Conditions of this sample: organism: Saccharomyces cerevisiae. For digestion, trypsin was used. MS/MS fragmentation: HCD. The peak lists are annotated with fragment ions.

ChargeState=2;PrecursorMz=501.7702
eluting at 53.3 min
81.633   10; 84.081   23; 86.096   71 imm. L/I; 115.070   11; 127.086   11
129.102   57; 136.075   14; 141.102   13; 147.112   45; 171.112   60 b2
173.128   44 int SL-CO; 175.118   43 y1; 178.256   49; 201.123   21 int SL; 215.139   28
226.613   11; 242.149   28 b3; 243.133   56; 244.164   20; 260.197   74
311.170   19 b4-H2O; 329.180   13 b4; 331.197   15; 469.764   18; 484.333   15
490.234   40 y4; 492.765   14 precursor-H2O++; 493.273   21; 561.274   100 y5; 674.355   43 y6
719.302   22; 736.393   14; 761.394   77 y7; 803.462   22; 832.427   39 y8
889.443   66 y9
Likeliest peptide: LGASLANSNR
ID confidence: very strong
Runners-up: none close
Formula: C40H71N15O15; Calculated mass: 1001.5254 Da; Bond coverage: 7 of 9; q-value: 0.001; Neutral mass: 1001.526 Da; Stretches of unproven order: N7-N9